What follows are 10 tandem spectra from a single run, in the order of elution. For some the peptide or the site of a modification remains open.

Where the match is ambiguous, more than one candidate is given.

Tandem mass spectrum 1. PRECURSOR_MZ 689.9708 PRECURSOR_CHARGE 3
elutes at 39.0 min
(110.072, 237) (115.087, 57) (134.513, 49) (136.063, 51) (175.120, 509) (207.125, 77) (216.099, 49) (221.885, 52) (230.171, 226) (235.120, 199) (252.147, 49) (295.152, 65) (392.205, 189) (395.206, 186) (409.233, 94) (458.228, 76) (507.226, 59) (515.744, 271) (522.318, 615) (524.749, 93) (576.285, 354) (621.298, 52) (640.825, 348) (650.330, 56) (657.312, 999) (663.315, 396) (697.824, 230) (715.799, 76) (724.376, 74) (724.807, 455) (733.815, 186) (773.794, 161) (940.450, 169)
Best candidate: [TMT6plex]-GSSDGRGS[Phospho]DSESDLPHR
Estimated confidence: 0.99
Other candidates: none close
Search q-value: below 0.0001
Measured neutral mass: 2066.891 Da
Matched peaks: 175.12 = y(1); 409.23 = y(3); 522.32 = y(4); 724.38 = y(6); 940.45 = y(8); 576.29 = b(4); 395.21 = b(6)^2+; 773.79 = b(13)^2+; 295.15 = y(2)-NH3; 392.21 = y(3)-NH3; 697.82 = y(13)-H3PO4^2+; 458.23 = b(8)-H3PO4^2+; 515.74 = b(9)-H3PO4^2+; 724.81 = b(13)-H3PO4^2+; 657.31 = precursor-H3PO4^3+; 207.13 = internal PH-CO; 235.12 = internal PH; 110.07 = imm. H; 230.17 = intact tag

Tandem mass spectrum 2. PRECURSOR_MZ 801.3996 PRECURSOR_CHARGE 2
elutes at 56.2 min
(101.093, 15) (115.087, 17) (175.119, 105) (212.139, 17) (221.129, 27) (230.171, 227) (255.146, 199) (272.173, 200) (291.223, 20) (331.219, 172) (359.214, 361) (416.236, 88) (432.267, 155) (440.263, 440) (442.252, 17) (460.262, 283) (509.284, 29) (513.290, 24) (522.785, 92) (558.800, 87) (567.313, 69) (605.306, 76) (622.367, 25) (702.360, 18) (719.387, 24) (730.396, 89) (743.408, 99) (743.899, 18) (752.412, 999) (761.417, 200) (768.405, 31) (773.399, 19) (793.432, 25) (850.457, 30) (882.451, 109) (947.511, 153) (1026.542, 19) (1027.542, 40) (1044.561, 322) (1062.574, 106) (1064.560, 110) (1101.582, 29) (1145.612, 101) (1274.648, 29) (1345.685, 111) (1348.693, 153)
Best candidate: [TMT6plex]-ETPPGGNLS[Phospho]PAPR
Estimated confidence: 0.99
Other candidates: none close
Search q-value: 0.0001
Measured neutral mass: 1600.785 Da
Matched peaks: 175.12 = y(1); 272.17 = y(2); 440.26 = y(4); 359.21 = b(1); 460.26 = b(2); 768.41 = b(6); 882.45 = b(7); 255.15 = y(2)-NH3; 509.28 = y(5)-H3PO4; 622.37 = y(6)-H3PO4; 793.43 = y(8)-H3PO4; 850.46 = y(9)-H3PO4; 947.51 = y(10)-H3PO4; 1044.56 = y(11)-H3PO4; 522.79 = y(11)-H3PO4^2+; 1145.61 = y(12)-H3PO4; 442.25 = b(2)-H2O; 1064.56 = b(9)-H3PO4; 331.22 = a(1); 432.27 = a(2); 752.41 = precursor-H3PO4^2+; 230.17 = intact tag

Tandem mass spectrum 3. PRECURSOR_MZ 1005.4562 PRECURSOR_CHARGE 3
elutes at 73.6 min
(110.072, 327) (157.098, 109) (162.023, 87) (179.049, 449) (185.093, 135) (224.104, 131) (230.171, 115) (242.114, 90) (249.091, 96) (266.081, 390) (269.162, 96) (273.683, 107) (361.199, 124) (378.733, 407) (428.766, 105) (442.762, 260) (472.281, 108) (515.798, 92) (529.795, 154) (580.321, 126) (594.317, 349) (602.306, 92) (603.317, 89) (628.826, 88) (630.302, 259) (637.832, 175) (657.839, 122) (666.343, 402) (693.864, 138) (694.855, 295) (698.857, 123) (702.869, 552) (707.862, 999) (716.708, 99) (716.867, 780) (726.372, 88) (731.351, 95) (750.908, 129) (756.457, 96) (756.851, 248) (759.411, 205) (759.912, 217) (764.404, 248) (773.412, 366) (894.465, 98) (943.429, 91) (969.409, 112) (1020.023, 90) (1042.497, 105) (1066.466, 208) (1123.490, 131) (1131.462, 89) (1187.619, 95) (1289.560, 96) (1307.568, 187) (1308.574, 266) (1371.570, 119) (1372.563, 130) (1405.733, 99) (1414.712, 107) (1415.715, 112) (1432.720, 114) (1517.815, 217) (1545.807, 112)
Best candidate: [TMT6plex]-SRTLS[Phospho]QSSESGTLPSGPPGHTM[Oxidation]EVSC[Carbamidomethyl]
Estimated confidence: 0.65
Other candidates: [TMT6plex]-S[Phospho]RTLSQSSESGTLPSGPPGHTM[Oxidation]EVSC[Carbamidomethyl] 0.20
Measured neutral mass: 3013.347 Da
Matched peaks (first sequence): 179.05 = y(1); 266.08 = y(2); 1371.57 = y(13); 969.41 = y(9)-CH4SO; 1066.47 = y(10)-CH4SO; 1123.49 = y(11)-CH4SO; 1307.57 = y(13)-CH4SO; 756.46 = b(5)-H3PO4; 378.73 = b(5)-H3PO4^2+; 442.76 = b(6)-H3PO4^2+; 529.80 = b(8)-H3PO4^2+; 1187.62 = b(9)-H3PO4; 594.32 = b(9)-H3PO4^2+; 637.83 = b(10)-H3PO4^2+; 666.34 = b(11)-H3PO4^2+; 1432.72 = b(12)-H3PO4; 716.87 = b(12)-H3PO4^2+; 756.85 = b(12)-H2O^2+; 1545.81 = b(13)-H3PO4; 773.41 = b(13)-H3PO4^2+; 224.10 = internal PSG-H2O; 242.11 = internal PSG; 110.07 = imm. H; 230.17 = intact tag; 1308.57 = y(13)-CH4SO iso1; 1372.56 = y(13) iso1

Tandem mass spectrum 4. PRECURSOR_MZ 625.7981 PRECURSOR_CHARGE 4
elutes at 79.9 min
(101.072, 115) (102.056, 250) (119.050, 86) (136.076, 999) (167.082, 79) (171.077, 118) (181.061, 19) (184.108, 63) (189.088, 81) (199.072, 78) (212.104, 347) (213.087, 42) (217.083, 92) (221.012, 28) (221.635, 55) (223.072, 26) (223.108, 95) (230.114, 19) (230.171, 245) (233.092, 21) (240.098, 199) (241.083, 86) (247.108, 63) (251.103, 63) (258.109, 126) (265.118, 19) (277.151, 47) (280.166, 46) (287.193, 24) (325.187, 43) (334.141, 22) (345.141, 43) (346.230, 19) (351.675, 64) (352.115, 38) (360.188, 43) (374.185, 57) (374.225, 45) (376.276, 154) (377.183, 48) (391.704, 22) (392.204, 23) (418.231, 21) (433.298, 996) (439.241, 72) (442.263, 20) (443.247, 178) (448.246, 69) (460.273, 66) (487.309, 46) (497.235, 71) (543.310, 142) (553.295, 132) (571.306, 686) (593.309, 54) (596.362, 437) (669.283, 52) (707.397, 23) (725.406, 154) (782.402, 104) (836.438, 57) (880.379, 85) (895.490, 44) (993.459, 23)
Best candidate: [TMT6plex]-GSS[Phospho]QPNLSTSYSEQEYGK[TMT6plex]
Estimated confidence: 0.95
Other candidates: none close
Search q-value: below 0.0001
Measured neutral mass: 2499.163 Da
Matched peaks: 376.28 = y(1); 433.30 = y(2); 596.36 = y(3); 725.41 = y(4); 287.19 = b(1); 374.23 = b(2); 669.28 = b(4); 880.38 = b(6); 993.46 = b(7); 707.40 = y(4)-H2O; 836.44 = y(5)-NH3; 418.23 = y(5)-H2O^2+; 443.25 = b(3)-H3PO4; 571.31 = b(4)-H3PO4; 782.40 = b(6)-H3PO4; 895.49 = b(7)-H3PO4; 346.23 = a(2); 171.08 = internal ST-H2O; 184.11 = internal PN-CO; 189.09 = internal ST; 199.07 = internal SE-H2O; 212.10 = internal PN; 217.08 = internal SE; 223.11 = internal SY-CO; 230.11 = internal EQ-CO; 233.09 = internal SY-H2O; 240.10 = internal EQ-H2O; 251.10 = internal SY; 258.11 = internal EQ; 325.19 = internal PNL; 345.14 = internal SEQ; 101.07 = imm. Q; 102.06 = imm. E; 136.08 = imm. Y; 230.17 = intact tag

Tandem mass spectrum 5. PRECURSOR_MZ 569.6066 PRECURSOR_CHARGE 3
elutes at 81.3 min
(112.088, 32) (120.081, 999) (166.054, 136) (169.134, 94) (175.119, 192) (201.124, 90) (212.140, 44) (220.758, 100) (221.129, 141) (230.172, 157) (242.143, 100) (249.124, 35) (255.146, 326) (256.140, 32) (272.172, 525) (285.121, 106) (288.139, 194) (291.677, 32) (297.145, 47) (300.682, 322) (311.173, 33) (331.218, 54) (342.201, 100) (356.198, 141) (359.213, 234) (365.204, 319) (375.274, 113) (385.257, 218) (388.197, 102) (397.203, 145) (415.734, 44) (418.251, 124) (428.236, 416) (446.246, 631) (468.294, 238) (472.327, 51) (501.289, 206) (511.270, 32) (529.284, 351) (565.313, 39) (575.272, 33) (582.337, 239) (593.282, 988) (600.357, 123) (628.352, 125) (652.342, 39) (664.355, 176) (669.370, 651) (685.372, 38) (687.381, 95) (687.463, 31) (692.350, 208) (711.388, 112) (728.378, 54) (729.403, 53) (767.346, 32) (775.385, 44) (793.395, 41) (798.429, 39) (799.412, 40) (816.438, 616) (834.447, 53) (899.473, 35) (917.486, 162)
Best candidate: [TMT6plex]-ESM[Oxidation]VTFSNT[Phospho]LPR
Estimated confidence: 0.95
Other candidates: [TMT6plex]-ESM[Oxidation]VTFS[Phospho]NTLPR 0.05
Measured neutral mass: 1705.798 Da
Matched peaks (first sequence): 175.12 = y(1); 272.17 = y(2); 385.26 = y(3); 767.35 = y(6); 359.21 = b(1); 446.25 = b(2); 593.28 = b(3); 692.35 = b(4); 793.40 = b(5); 255.15 = y(2)-NH3; 468.29 = y(4)-H3PO4; 582.34 = y(5)-H3PO4; 669.37 = y(6)-H3PO4; 816.44 = y(7)-H3PO4; 917.49 = y(8)-H3PO4; 428.24 = b(2)-H2O; 529.28 = b(3)-CH4SO; 575.27 = b(3)-H2O; 628.35 = b(4)-CH4SO; 729.40 = b(5)-CH4SO; 775.39 = b(5)-H2O; 331.22 = a(1); 418.25 = a(2); 664.36 = a(4); 201.12 = internal VT; 221.13 = internal TF-CO; 249.12 = internal TF; 112.09 = imm. R-NH3; 120.08 = imm. F; 230.17 = intact tag

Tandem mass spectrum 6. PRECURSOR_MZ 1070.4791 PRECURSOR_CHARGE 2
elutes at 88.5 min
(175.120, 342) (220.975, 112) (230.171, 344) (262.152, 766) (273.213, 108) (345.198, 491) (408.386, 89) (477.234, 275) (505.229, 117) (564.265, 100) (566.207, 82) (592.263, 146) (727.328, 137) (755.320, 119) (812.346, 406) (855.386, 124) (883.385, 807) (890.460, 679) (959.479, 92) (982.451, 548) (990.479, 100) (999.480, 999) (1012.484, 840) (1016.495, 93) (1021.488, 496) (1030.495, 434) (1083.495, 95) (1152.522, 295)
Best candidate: [TMT6plex]-DC[Carbamidomethyl]SYGAVTS[Phospho]PTSTLESR
Estimated confidence: 0.98
Other candidates: none close
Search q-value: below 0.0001
Measured neutral mass: 2138.944 Da
Matched peaks: 175.12 = y(1); 262.15 = y(2); 890.46 = y(8); 345.20 = b(1); 505.23 = b(2); 592.26 = b(3); 755.32 = b(4); 812.35 = b(5); 883.39 = b(6); 982.45 = b(7); 1083.50 = b(8); 959.48 = y(9)-H3PO4; 1152.52 = b(9)-H3PO4; 477.23 = a(2); 564.27 = a(3); 727.33 = a(4); 855.39 = a(6); 1021.49 = precursor-H3PO4^2+; 230.17 = intact tag

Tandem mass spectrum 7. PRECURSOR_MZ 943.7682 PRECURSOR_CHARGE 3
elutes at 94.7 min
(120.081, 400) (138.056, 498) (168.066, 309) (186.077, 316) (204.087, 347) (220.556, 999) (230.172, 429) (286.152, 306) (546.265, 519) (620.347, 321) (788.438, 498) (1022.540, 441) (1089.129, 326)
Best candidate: [TMT6plex]-LQSTEFSPSGSEAGS[Phospho]PGLQNGEGQR
Estimated confidence: 0.35
Other candidates: [TMT6plex]-LQSTEFSPS[Phospho]GSEAGSPGLQNGEGQR 0.10; [TMT6plex]-LQSTEFSPSGS[Phospho]EAGSPGLQNGEGQR 0.10
Measured neutral mass: 2828.283 Da
Matched peaks (first sequence): 546.27 = y(5); 788.44 = b(5); 1022.54 = b(7); 286.15 = y(2)-NH3; 120.08 = imm. F; 230.17 = intact tag

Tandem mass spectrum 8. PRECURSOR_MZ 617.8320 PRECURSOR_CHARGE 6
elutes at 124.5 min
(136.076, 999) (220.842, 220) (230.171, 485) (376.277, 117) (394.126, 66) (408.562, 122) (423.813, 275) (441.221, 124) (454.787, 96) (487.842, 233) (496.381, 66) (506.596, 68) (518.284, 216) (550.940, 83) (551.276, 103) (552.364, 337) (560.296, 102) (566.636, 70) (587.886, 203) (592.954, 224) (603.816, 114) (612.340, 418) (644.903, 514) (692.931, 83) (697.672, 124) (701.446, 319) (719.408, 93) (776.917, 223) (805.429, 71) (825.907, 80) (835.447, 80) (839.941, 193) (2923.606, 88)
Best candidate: [TMT6plex]-LRPSRS[Phospho]AEDLTDGSYDDILNAEQLK[TMT6plex]K[TMT6plex]
Estimated confidence: 0.55
Other candidates: [TMT6plex]-LRPS[Phospho]RSAEDLTDGSYDDILNAEQLK[TMT6plex]K[TMT6plex] 0.40
Measured neutral mass: 3700.948 Da
Matched peaks (first sequence): 376.28 = y(1); 423.81 = y(3)^2+; 487.84 = y(4)^2+; 552.36 = y(5)^2+; 587.89 = y(6)^2+; 644.90 = y(7)^2+; 701.45 = y(8)^2+; 603.82 = b(8)^2+; 441.22 = b(9)^3+; 825.91 = b(12)^2+; 550.94 = b(12)^3+; 692.93 = y(8)-NH3^2+; 454.79 = b(6)-H3PO4^2+; 612.34 = b(9)-H3PO4^2+; 719.41 = b(11)-H3PO4^2+; 776.92 = b(12)-H3PO4^2+; 805.43 = b(13)-H3PO4^2+; 394.13 = internal YDD; 136.08 = imm. Y; 230.17 = intact tag; 551.28 = b(12)^3+ iso1

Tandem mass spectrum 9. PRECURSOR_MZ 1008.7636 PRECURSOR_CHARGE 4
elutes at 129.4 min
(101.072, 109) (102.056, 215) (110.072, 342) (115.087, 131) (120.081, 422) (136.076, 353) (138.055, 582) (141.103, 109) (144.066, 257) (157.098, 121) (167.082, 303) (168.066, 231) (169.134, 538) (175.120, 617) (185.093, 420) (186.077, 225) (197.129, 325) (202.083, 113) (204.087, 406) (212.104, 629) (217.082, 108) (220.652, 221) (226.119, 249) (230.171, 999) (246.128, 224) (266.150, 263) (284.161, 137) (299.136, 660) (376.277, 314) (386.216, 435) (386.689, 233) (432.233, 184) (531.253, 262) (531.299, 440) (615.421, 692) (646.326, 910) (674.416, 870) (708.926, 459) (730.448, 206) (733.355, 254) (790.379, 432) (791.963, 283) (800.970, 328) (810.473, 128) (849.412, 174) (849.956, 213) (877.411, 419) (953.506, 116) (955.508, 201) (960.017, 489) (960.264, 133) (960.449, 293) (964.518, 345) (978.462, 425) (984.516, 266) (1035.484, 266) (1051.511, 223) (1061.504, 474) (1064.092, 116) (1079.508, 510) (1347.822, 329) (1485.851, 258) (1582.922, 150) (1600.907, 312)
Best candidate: [TMT6plex]-DSVDSGSTTPNSPVSESALC[Carbamidomethyl]IPSS[Phospho]PK[TMT6plex]YDTLIIR
Estimated confidence: 0.85
Other candidates: none close
Measured neutral mass: 4031.025 Da
Matched peaks: 175.12 = y(1); 615.42 = y(5); 730.45 = y(6); 1347.82 = y(9); 674.42 = y(9)^2+; 849.96 = y(12)^2+; 432.23 = b(2); 531.30 = b(3); 646.33 = b(4); 733.36 = b(5); 790.38 = b(6); 877.41 = b(7); 978.46 = b(8); 1079.51 = b(9); 708.93 = y(10)-H3PO4^2+; 800.97 = y(12)-H3PO4^2+; 960.45 = b(8)-H2O; 1061.50 = b(9)-H2O; 849.41 = a(7); 1051.51 = a(9); 157.10 = internal SP-CO; 167.08 = internal SP-H2O; 169.13 = internal PV-CO; 185.09 = internal SP; 197.13 = internal PV; 202.08 = internal NS; 212.10 = internal PN; 217.08 = internal SE; 266.15 = internal SPV-H2O; 284.16 = internal SPV; 299.14 = internal PNS; 102.06 = imm. E; 136.08 = imm. Y; 230.17 = intact tag

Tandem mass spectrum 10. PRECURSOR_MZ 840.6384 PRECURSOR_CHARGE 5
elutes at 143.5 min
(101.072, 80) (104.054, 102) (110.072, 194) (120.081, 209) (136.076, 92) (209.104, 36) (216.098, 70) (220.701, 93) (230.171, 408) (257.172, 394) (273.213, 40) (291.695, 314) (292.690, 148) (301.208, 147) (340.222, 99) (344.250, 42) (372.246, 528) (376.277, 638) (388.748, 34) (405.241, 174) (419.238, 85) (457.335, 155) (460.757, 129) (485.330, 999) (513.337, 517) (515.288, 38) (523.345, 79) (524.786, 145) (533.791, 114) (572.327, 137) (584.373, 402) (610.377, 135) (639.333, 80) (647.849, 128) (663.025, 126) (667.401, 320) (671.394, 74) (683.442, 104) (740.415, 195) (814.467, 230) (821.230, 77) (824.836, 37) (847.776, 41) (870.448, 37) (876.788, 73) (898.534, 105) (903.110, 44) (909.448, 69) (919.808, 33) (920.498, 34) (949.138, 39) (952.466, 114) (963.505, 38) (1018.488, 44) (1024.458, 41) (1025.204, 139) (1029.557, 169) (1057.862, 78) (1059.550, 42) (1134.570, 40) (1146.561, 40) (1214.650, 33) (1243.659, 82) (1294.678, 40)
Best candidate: [TMT6plex]-AAIPPPVYEEPDRPRS[Phospho]PTGPSNSFLANMGGTVAHK[TMT6plex]
Estimated confidence: 0.40
Other candidates: [TMT6plex]-AAIPPPVY[Phospho]EEPDRPRSPTGPSNSFLANMGGTVAHK[TMT6plex] 0.25; [TMT6plex]-AAIPPPVYEEPDRPRSPTGPSNS[Phospho]FLANMGGTVAHK[TMT6plex] 0.10; [TMT6plex]-AAIPPPVYEEPDRPRSPTGPS[Phospho]NSFLANMGGTVAHK[TMT6plex] 0.10
Measured neutral mass: 4198.156 Da
Matched peaks (first sequence): 376.28 = y(1); 513.34 = y(2); 257.17 = y(2)^2+; 584.37 = y(3); 292.69 = y(3)^2+; 683.44 = y(4); 898.53 = y(7); 515.29 = y(8)^2+; 1214.65 = y(10); 301.21 = b(1); 372.25 = b(2); 485.33 = b(3); 273.21 = a(1); 344.25 = a(2); 457.34 = a(3); 209.10 = internal AH; 216.10 = internal GGT; 104.05 = imm. M; 110.07 = imm. H; 120.08 = imm. F; 136.08 = imm. Y; 230.17 = intact tag

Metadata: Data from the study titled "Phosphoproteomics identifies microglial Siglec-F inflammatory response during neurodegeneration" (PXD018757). The sample derives from Mus musculus. The sample: method: TMT labelled, phosphopeptide enrichment, LC-MS/MS. Proteins were proteolysed with trypsin. Fragmentation technique: HCD.